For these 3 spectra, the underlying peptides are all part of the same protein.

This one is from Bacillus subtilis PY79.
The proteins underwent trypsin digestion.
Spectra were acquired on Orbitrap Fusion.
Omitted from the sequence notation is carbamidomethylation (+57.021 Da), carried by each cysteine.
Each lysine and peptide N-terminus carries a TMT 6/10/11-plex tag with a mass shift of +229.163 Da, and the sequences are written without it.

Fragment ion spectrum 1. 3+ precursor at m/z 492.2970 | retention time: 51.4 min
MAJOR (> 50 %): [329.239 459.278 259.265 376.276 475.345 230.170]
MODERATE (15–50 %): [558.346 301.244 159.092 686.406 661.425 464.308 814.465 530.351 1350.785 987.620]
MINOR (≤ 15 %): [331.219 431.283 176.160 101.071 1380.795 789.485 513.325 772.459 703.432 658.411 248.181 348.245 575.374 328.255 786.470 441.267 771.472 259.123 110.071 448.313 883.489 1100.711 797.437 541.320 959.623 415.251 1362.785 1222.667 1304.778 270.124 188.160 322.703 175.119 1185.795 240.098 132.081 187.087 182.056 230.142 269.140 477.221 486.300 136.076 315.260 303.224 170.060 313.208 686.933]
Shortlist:
1. TQVQQWVK | firm
Peak annotations: 459.278 [b2]; 376.276 [y1]; 475.345 [y2]; 230.170 [cleaved tag]; 558.346 [b3]; 159.092 [imm. W]; 686.406 [b4]; 661.425 [y3]; 814.465 [b5]; 530.351 [a3]; 331.219 [b1]; 431.283 [a2]; 101.071 [imm. Q]; 789.485 [y4]; 772.459 [y4-NH3]; 658.411 [a4]; 786.470 [a5]; 441.267 [b2-H2O]; 771.472 [y4-H2O]; 797.437 [b5-NH3]; 541.320 [b3-NH3]; 322.703 [y3-NH3++]; 486.300 [p-H2O+++]; 303.224 [a1]

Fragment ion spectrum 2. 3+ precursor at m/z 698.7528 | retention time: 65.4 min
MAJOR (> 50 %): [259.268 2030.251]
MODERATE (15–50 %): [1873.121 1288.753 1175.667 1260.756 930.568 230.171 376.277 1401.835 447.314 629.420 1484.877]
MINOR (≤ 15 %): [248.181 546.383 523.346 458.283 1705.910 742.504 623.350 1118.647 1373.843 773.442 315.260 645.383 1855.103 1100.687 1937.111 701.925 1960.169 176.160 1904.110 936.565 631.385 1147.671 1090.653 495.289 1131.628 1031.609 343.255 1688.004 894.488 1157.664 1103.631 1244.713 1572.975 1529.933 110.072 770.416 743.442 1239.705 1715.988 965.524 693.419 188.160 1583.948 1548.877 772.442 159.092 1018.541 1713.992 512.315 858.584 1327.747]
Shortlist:
1. IDKDTSGLLM(+15.99)VAK | firm
Peak annotations: 1288.753 [b8]; 1175.667 [b7]; 1260.756 [a8]; 930.568 [b4]; 230.171 [cleaved tag]; 376.277 [y1]; 1401.835 [b9]; 447.314 [y2]; 629.420 [y4-CH4SO]; 1484.877 [b10-CH4SO]; 546.383 [y3]; 458.283 [b2]; 742.504 [y5-CH4SO]; 1118.647 [b6]; 1373.843 [a9]; 315.260 [a1]; 1100.687 [y9-CH4SO]; 1147.671 [y9-NH3]; 1090.653 [a6]; 1031.609 [b5]; 343.255 [b1]; 1688.004 [y12-CH4SO]; 1157.664 [b7-H2O]; 1572.975 [y11-CH4SO]; 693.419 [y4]; 1583.948 [b11-CH4SO]; 1548.877 [b10]

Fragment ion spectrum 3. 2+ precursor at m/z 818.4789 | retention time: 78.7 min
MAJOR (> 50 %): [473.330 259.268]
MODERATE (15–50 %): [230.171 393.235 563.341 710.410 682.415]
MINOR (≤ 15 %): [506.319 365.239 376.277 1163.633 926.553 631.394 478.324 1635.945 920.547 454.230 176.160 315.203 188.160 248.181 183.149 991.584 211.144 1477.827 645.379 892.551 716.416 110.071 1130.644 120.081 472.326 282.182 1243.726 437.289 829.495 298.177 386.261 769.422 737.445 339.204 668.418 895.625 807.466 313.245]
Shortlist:
1. YIGFPLAGDPK | firm
Peak annotations: 473.330 [y2]; 230.171 [cleaved tag]; 393.235 [b1]; 563.341 [b3]; 710.410 [b4]; 682.415 [a4]; 506.319 [b2]; 365.239 [a1]; 376.277 [y1]; 1163.633 [b9]; 926.553 [y7]; 478.324 [a2]; 920.547 [b6]; 454.230 [internal PLAGD]; 183.149 [internal PL-CO]; 991.584 [b7]; 211.144 [internal PL]; 645.379 [y4]; 892.551 [a6]; 716.416 [y5]; 1130.644 [y9]; 120.081 [imm. F]; 282.182 [internal PLA]; 1243.726 [y10]; 829.495 [y6]; 339.204 [internal PLAG]; 807.466 [b5]

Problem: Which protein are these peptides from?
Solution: Uncharacterized RNA pseudouridine synthase YlyB (ylyB, Q45480).

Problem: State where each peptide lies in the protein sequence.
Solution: TQVQQWVK (31-38), IDKDTSGLLMVAK (137-149), YIGFPLAGDPK (242-252).

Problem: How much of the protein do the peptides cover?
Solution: 11% of the sequence (32 out of 303 residues).